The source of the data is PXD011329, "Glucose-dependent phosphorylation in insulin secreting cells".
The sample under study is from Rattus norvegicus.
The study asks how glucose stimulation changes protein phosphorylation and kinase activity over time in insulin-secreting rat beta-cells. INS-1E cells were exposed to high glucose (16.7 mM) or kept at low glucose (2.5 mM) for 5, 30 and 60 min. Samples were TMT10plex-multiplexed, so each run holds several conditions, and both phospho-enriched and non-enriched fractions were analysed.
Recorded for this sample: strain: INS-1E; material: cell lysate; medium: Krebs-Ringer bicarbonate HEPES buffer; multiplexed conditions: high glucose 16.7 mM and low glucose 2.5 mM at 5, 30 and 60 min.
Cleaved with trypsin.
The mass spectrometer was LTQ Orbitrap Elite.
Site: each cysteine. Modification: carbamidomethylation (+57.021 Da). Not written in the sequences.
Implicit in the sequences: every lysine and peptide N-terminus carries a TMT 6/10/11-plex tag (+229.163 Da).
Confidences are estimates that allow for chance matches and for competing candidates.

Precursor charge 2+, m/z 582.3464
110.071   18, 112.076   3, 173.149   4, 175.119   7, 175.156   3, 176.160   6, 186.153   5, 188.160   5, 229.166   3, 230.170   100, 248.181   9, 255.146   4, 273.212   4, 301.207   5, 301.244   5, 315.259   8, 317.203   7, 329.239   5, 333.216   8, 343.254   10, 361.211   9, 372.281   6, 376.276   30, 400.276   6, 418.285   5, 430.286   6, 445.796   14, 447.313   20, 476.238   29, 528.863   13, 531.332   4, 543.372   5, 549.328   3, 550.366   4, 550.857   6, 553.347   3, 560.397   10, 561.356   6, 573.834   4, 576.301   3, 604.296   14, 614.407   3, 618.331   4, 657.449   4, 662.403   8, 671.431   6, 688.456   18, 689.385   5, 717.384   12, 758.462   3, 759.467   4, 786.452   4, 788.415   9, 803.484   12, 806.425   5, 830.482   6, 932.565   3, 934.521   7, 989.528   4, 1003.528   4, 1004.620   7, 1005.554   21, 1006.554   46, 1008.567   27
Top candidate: MDGALAK (prob. 95%)
Molecular formula: C45[13C]8H92N10[15N]2O14S
Monoisotopic mass: 1162.6786 Da
Error: -0.3 ppm
Share of listed intensity explained: 48%
Backbone bonds with an ion: 5 of 6
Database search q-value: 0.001
Source protein: RCG60691 (rCG_60691, A6JJM0)
Position in protein: 1-7
Protein's organism: Rattus norvegicus
Stretches of unproven order: G3-A4
Identified fragments: 376.276 y1 +K, 447.313 y2 +A, 560.397 y3 +L, 688.456 y5 +GA, 803.484 y6 +D, 361.211 b1 +M, 476.238 b2 +D, 604.296 b4 +GA, 717.384 b5 +L, 788.415 b6 +A, 430.286 y2-NH3, 543.372 y3-NH3, 614.407 y4-NH3, 671.431 y5-NH3, 786.452 y6-NH3, 333.216 a1, 576.301 a4, 689.385 a5, 573.834 precursor-NH3(2+), 230.170 tag ion